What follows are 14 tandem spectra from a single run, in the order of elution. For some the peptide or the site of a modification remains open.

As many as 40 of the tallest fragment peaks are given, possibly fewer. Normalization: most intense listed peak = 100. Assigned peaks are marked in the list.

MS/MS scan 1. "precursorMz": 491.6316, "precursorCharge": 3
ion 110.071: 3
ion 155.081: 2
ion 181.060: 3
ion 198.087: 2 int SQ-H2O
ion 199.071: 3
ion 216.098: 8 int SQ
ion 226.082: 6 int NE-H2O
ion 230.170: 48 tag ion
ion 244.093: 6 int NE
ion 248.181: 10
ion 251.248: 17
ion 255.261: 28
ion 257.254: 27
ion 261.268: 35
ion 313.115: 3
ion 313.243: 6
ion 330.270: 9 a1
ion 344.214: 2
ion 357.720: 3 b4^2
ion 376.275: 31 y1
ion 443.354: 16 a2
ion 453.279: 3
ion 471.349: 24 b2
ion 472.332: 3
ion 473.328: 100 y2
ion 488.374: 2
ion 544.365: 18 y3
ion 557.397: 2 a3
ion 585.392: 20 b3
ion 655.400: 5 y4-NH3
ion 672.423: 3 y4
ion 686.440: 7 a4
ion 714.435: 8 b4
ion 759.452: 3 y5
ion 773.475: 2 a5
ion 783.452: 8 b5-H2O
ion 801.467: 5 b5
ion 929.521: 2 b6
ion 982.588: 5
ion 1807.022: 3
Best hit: K(+229.16)LNESQAPK(+229.16), strong; else (+229.16)-KLNESQAPK(+229.16), very weak

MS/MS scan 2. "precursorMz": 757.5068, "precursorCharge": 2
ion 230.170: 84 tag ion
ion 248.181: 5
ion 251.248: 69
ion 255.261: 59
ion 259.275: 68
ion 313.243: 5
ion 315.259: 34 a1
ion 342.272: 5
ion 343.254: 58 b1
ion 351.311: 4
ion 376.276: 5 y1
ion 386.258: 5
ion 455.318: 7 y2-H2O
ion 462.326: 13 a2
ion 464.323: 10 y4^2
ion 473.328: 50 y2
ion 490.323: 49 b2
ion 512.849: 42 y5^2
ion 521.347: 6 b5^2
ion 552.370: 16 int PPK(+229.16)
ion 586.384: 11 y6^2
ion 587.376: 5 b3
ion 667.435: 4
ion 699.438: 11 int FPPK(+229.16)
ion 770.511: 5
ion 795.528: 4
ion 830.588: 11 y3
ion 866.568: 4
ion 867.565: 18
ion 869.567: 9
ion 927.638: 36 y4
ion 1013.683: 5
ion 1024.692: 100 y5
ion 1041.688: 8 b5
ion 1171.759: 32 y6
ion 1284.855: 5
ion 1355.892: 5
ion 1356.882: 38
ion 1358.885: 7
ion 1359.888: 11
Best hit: (+229.16)-IFPPK(+229.16)PK(+229.16), strong; else (+229.16)-LFPPK(+229.16)PK(+229.16), very weak

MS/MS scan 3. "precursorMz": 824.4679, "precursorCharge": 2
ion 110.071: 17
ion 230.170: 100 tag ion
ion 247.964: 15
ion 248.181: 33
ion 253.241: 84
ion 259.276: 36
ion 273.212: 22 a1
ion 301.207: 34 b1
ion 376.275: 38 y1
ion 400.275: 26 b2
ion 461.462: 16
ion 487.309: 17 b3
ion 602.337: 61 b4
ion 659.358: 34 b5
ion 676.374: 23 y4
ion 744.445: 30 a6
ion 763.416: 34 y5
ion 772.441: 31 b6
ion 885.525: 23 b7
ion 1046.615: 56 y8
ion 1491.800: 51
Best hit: (+229.16)-AVSDGLLSGNEK(+229.16), very strong

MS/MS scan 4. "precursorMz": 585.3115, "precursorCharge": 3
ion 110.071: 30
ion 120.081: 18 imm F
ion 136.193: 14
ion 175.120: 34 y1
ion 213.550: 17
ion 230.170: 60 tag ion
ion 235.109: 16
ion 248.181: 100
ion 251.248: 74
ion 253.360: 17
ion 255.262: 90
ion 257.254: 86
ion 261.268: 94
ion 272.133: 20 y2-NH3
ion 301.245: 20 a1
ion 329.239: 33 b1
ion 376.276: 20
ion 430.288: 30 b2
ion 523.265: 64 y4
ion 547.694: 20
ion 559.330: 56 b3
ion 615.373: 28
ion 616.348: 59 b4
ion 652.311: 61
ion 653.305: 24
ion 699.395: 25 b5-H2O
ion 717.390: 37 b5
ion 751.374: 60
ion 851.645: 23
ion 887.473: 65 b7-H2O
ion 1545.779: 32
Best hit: (+229.16)-VTQ(+0.98)GTTSVVQSFNR, moderate; else (+229.16)-VTQGTTSVVQ(+0.98)SFNR, very weak

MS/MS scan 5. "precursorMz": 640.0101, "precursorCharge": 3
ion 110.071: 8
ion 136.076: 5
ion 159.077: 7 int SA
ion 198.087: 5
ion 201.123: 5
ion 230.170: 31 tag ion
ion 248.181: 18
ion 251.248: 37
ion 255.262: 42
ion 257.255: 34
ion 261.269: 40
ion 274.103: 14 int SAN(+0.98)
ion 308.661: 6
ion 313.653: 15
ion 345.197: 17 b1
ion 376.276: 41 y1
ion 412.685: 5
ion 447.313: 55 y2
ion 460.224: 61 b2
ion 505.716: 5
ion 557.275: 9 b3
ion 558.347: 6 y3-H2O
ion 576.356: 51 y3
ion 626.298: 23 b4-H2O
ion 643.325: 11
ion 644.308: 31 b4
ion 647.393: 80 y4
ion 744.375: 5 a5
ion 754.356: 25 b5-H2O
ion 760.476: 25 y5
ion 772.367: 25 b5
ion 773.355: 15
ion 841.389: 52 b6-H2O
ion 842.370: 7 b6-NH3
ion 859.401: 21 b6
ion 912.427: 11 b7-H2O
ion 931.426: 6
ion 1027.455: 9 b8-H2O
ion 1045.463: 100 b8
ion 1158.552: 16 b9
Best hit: (+229.16)-DDPSQSAN(+0.98)LLAEAK(+229.16), very strong

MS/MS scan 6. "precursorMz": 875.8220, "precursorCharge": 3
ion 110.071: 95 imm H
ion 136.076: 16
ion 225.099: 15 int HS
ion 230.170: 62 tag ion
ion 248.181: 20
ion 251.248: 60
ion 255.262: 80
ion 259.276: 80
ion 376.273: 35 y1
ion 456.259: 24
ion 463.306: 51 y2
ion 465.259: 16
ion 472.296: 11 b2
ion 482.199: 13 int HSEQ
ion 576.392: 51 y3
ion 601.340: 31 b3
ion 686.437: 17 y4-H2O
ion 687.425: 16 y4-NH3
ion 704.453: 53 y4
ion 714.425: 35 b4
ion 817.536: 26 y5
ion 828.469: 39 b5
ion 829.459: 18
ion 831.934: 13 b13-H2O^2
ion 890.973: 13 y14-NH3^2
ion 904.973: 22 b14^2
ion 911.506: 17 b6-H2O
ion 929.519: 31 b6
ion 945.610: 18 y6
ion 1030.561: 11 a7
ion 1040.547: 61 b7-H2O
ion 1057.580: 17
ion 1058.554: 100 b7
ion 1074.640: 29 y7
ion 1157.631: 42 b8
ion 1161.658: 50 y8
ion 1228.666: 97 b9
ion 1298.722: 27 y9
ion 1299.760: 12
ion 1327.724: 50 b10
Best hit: (+229.16)-IEELNTQ(+0.98)VAVHSEQIQISK(+229.16), very strong

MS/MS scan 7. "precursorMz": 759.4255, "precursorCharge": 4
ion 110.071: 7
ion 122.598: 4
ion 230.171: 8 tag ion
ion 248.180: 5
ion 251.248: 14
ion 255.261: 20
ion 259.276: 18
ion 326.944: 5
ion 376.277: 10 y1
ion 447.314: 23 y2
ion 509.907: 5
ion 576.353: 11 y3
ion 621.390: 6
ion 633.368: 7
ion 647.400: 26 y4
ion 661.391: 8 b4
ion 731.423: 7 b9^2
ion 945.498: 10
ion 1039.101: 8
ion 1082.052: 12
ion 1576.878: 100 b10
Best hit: (+229.16)-NGFIQSLK(+229.16)DDPSQSANLLAEAK(+229.16) isolated at M+1, strong

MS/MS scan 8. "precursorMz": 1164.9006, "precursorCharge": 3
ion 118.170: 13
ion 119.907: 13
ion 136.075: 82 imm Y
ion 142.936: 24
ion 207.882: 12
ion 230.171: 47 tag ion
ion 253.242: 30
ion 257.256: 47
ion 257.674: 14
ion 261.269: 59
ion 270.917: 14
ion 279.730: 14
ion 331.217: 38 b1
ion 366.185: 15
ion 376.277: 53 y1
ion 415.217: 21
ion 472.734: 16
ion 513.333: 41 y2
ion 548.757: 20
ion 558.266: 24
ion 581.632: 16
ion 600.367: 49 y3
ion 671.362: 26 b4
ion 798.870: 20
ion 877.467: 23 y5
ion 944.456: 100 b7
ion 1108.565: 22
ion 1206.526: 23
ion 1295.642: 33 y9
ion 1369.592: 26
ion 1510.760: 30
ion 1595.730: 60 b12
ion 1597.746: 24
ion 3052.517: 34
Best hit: (+229.16)-TPQN(+0.98)SADC(+57.02)TYNLSSTLTLTSTQ(+0.98)YNSHK(+229.16), weak; else (+229.16)-TPQ(+0.98)NSADC(+57.02)TYNLSSTLTLTSTQ(+0.98)YNSHK(+229.16), very weak; else (+229.16)-TPQN(+0.98)SADC(+57.02)TYNLSSTLTLTSTQYN(+0.98)SHK(+229.16), very weak

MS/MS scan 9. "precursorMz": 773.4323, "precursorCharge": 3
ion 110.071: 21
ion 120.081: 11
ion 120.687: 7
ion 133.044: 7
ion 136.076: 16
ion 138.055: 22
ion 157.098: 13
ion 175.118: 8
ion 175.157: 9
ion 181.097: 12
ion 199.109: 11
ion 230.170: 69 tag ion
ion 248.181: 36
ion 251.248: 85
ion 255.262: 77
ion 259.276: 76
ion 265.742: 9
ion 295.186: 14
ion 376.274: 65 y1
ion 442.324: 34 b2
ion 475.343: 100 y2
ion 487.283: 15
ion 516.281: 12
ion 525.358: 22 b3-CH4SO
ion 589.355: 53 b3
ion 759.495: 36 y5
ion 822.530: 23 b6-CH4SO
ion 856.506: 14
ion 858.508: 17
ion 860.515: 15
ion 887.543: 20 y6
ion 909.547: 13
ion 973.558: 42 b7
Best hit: (+229.16)-VLM(+15.99)PSLSPTMEQGNIVK(+229.16), strong

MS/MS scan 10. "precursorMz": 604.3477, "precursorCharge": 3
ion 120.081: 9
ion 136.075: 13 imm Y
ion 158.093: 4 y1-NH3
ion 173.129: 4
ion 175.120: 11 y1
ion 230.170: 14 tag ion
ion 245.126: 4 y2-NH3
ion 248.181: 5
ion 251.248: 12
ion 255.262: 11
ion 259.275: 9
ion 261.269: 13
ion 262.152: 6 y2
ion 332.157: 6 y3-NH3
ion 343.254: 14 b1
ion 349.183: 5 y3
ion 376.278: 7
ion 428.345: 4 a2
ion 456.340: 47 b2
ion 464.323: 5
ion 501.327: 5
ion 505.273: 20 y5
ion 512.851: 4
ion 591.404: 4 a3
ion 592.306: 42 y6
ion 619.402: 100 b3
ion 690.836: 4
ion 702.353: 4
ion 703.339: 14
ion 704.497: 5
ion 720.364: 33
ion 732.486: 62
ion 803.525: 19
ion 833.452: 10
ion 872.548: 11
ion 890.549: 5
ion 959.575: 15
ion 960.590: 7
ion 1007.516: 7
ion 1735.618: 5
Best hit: (+229.16)-LIYRASTLASGVSSR isolated at M+1, strong

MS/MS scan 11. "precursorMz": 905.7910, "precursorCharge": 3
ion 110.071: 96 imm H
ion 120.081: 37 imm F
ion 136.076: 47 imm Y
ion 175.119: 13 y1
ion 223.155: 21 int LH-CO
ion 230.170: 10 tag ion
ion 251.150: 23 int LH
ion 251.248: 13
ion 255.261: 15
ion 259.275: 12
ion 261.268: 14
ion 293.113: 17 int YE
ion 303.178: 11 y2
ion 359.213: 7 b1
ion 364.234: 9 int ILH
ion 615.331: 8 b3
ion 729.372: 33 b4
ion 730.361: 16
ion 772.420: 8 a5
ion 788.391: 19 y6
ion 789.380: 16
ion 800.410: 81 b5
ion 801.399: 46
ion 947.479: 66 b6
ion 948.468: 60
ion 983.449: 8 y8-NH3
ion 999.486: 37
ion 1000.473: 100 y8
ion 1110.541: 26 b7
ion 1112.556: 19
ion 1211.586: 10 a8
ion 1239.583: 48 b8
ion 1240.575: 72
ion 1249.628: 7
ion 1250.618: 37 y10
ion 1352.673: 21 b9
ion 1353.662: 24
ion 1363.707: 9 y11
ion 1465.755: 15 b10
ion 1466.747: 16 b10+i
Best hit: (+229.16)-EQQNAFYEILHLPN(+0.98)LNEEQR, moderate; else (+229.16)-EQQNAFYEILHLPNLN(+0.98)EEQR, very weak

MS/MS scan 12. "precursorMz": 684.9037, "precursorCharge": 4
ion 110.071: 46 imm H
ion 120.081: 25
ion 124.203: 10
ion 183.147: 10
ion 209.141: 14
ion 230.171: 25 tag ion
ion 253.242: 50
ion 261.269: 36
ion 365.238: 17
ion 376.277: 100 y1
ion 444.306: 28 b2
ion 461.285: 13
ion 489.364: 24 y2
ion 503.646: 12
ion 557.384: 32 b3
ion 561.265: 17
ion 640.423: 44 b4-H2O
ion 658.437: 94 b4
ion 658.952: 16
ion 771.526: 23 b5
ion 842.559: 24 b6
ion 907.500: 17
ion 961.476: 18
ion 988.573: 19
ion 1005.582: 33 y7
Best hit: (+229.16)-TLITLASDQPLLHVVSQSN(+0.98)LK(+229.16), moderate; else (+229.16)-TLITLASDQPLLHVVSQ(+0.98)SNLK(+229.16), very weak

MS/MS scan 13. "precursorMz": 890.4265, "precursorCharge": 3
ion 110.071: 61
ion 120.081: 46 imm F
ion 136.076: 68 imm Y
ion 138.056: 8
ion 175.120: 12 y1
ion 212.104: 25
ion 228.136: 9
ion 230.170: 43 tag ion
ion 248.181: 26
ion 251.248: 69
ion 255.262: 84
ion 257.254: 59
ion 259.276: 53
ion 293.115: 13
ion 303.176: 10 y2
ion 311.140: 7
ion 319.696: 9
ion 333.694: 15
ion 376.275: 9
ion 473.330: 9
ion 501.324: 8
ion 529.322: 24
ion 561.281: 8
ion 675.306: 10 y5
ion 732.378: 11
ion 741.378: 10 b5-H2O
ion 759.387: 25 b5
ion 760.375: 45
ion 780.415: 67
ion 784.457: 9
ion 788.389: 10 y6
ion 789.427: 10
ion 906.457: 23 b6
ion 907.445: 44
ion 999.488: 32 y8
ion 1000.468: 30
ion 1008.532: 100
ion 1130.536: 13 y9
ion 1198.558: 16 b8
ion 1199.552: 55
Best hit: (+229.16)-DQQSAFYEILN(+0.98)MPNLNEEQR, moderate

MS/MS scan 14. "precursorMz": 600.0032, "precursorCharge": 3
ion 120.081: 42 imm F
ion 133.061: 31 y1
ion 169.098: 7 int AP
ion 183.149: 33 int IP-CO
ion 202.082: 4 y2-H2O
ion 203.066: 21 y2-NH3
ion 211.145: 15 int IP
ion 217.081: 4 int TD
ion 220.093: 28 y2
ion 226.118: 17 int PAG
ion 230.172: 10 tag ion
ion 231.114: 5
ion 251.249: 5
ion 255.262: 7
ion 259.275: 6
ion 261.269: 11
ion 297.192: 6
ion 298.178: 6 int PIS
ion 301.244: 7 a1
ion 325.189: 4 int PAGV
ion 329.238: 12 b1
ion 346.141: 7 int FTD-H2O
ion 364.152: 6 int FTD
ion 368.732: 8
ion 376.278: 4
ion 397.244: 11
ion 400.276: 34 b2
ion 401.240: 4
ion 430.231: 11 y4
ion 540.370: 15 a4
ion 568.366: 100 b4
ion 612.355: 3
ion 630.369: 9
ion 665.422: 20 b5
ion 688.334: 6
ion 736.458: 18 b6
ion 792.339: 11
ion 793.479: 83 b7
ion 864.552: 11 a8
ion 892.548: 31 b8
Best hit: (+229.16)-VAPAPAGVFTDIPISN, very strong

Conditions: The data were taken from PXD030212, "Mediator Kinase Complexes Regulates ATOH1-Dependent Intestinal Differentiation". Source species: Mus musculus. Digested with trypsin. The experiment used Orbitrap Exploris 480 as its mass spectrometer.